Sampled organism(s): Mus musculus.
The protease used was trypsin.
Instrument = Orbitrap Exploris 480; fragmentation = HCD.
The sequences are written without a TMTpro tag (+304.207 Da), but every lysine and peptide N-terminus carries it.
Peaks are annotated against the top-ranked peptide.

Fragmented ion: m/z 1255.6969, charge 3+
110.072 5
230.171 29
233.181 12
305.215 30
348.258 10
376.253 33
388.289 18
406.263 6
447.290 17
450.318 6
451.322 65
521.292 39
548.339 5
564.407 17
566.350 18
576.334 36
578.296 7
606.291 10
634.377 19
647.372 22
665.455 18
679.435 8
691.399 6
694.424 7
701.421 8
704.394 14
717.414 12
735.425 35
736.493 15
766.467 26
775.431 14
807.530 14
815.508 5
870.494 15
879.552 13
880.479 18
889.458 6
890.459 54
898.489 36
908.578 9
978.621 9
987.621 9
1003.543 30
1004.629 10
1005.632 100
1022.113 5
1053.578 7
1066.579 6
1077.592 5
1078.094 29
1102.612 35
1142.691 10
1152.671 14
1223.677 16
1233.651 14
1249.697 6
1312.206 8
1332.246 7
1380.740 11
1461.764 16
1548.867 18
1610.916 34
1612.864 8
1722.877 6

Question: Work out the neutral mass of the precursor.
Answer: Result 3764.069 Da; calc: (m/z − 1.00728) × 3.

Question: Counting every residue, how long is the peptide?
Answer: Residue count: 27.

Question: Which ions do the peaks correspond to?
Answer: 451.322 = y1 +K, 564.407 = y2 +L, 665.455 = y3 +T, 736.493 = y4 +A, 807.530 = y5 +A, 908.578 = y6 +T, 1005.632 = y7 +P, 1142.691 = y8 +H, 1610.916 = y12, 1022.113 = y13²⁺ +K, 1152.671 = y15²⁺ +NF, 1332.246 = y18²⁺ +MLD, 376.253 = b1 +A, 447.290 = b2 +A, 576.334 = b3 +E, 647.372 = b4 +A, 704.394 = b5 +G, 775.431 = b6 +A, 890.459 = b7 +D, 1003.543 = b8 +L, 1102.612 = b9 +V, 1233.651 = b10 +M, 1461.764 = b12 +LD, 1722.877 = b14 +NF, 1078.094 = b15²⁺ +K, 1312.206 = b19²⁺, 1380.740 = b20²⁺ +H, 987.621 = y7-H2O, 348.258 = a1, 548.339 = a3, 1249.697 = p-H2O³⁺, 606.291 = int(PEELH), 694.424 = int(NFK), 110.072 = Imm-H, 305.215 = whole tag

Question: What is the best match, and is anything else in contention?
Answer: AAEAGADLVMLDNFKPEELHPTAATLK
Conf.: 99%

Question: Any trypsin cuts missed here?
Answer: The peptide contains none.